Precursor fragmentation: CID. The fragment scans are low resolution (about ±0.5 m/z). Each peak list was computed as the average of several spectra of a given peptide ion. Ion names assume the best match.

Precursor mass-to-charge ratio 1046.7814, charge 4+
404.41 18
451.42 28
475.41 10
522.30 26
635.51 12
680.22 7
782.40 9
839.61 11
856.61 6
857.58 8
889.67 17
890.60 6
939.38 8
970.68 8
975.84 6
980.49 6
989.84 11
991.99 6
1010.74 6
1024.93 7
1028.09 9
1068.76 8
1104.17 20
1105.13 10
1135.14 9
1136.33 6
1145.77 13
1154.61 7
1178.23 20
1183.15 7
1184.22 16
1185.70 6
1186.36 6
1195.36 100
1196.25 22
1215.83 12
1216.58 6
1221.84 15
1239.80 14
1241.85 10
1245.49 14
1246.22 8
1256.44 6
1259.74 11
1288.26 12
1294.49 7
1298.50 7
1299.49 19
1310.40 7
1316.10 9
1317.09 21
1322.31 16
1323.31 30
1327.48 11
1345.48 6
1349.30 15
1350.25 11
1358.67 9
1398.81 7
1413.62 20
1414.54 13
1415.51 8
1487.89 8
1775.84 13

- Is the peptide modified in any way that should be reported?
  Yes, namely an iTRAQ 8-plex tag on the N-terminus, carbamidomethylation on C8, an iTRAQ 8-plex tag on K14, carbamidomethylation on C21 and an iTRAQ 8-plex tag on K29.

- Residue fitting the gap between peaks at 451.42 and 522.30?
  A gap of 70.88 fits alanine (A), residue mass 71.04.

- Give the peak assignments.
  451.42 → y_1
522.30 → y_2
635.51 → y_3
839.61 → y_5
889.67 → y_12++
989.84 → y_14++
1024.93 → y_15++
1349.30 → y_18++
1413.62 → y_19++
404.41 → b_1
475.41 → b_2
857.58 → b_6
970.68 → b_7
1259.74 → b_9
1358.67 → b_10
1487.89 → b_11
1068.76 → b_14++
1104.17 → b_15++
1154.61 → b_16++
1398.81 → b_20++
1775.84 → b_26++
980.49 → y_14-H2O++
1145.77 → b_16-H2O++
1195.36 → b_17-H2O++

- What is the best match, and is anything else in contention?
  1. (itraq8)-VAPGEVLC(cam)EVETDK(itraq8)ATVEMEC(cam)MEEGFLAK(itraq8) | 0.99

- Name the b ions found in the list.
  b1, b2, b6, b7, b9, b10, b11, b14, b15, b16, b20 and b26.